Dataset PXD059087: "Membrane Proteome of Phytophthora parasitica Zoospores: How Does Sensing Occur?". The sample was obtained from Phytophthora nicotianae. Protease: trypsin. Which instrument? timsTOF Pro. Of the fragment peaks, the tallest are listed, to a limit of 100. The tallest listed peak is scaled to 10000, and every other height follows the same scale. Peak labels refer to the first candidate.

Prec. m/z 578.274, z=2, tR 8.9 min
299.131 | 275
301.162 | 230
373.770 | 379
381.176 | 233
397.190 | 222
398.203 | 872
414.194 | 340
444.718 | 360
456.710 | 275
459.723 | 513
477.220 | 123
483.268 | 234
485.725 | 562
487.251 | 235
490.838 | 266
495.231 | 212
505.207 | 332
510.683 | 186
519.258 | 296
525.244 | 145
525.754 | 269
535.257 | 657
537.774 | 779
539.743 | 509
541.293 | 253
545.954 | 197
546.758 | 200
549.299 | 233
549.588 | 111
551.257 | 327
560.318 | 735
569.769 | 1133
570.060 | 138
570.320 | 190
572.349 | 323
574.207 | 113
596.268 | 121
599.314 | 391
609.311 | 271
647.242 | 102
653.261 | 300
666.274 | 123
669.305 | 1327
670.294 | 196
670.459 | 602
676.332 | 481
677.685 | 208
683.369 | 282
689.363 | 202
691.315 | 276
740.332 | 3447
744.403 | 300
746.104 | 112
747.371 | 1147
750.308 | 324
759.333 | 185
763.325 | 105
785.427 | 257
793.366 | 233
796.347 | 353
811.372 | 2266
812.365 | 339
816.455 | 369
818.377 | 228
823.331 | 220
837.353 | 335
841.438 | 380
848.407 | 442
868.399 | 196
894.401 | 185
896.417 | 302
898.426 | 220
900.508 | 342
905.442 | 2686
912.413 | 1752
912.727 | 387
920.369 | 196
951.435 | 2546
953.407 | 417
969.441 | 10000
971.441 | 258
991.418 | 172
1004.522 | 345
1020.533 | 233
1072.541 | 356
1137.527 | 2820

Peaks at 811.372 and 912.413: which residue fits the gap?
That is a gap of 101.041, so it matches threonine (T) (residue mass 101.048).

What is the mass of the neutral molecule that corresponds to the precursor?
By the relation M = (m/z − 1.00728) × 2, M is 1154.533 Da.

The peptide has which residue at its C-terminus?
Residue: lysine (K).

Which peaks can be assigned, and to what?
669.305 = y5, 740.332 = y6, 811.372 = y7, 912.413 = y8, 456.710 = y8 2+, 969.441 = y9, 487.251 = b6, 763.325 = b8, 676.332 = y6-CH4SO, 747.371 = y7-CH4SO, 793.366 = y7-H2O, 397.190 = y7-H2O 2+, 894.401 = y8-H2O, 905.442 = y9-CH4SO, 951.435 = y9-H2O, 525.754 = y10-H2O 2+, 398.203 = b5-H2O, 991.418 = b10-H2O, 569.769 = prec-NH3 2+

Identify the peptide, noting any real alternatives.
- SVGTAAM(ox)EM(ox)VK (near certain)

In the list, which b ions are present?
b6 and b8.